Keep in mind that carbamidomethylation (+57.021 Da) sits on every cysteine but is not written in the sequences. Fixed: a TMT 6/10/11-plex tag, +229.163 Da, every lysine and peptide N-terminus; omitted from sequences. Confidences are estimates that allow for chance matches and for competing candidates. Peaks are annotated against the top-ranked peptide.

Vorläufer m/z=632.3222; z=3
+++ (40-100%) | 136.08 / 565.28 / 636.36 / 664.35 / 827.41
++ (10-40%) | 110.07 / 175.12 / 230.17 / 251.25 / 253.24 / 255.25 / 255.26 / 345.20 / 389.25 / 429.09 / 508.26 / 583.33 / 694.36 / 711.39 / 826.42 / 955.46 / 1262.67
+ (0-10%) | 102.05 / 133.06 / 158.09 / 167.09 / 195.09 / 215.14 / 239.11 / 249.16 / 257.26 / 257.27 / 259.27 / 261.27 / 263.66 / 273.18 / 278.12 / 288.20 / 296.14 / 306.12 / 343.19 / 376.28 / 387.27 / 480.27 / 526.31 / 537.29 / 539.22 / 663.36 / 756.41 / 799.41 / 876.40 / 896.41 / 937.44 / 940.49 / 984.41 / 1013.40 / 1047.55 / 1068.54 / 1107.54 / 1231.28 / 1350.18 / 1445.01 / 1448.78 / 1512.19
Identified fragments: 102.05: immonium E, 110.07: immonium H, 136.08: immonium Y, 158.09: y1-NH3, 167.09: int(GH-CO), 175.12: y1, 195.09: int(GH), 215.14: int(TL), 230.17: tag ion, 239.11: int(HT), 263.66: y4^2+, 278.12: int(GHT-H2O), 288.20: y2, 296.14: int(GHT), 345.20: b1, 389.25: y3, 480.27: a2, 508.26: b2, 526.31: y4, 537.29: a3, 565.28: b3, 583.33: y5, 636.36: a4, 664.35: b4, 711.39: y6, 799.41: a5, 826.42: y7, 827.41: b5, 937.44: y8-H2O, 940.49: b6, 955.46: y8, 1068.54: y9
Proposed sequence: DYGVYLEDQGHTLR (0.99)
Molecular formula: C81[13C]4H128N21[15N]O27
Calculated mass: 1893.9424 Da
Intensity explained: 73%
Cleavages seen: 13 of 13
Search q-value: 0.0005
Protein's organism: Cyprinodon variegatus
Stretches of unproven order: none

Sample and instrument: Source organism: Cyprinodon variegatus. Sample details: run type: fraction series; material: liver; sex: male; TMT mix: 5 ethinyl estradiol 100 ng/L pools and 5 solvent control (DMSO) pools; time: 7 days exposure. Protease for the digest: trypsin. Instrument | LTQ Orbitrap Elite.